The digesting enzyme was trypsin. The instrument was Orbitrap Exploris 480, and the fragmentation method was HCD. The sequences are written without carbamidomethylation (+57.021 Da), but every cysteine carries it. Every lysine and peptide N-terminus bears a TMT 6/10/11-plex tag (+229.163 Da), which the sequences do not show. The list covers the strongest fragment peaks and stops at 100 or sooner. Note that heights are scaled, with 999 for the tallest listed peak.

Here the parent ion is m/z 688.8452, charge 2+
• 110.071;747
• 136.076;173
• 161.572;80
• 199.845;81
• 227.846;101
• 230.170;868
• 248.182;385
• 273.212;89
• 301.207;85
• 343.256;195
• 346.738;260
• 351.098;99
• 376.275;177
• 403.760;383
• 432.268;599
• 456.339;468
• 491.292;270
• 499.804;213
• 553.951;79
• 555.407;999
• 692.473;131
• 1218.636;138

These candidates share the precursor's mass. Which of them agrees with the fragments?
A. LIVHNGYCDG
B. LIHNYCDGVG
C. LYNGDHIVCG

Best fit: A

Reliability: confident
Assignments:
mz,ion
110.071,immonium H
136.076,immonium Y
230.170,intact tag
343.256,b1
351.098,y3
403.760,b5^2
432.268,b6^2
456.339,b2
555.407,b3
692.473,b4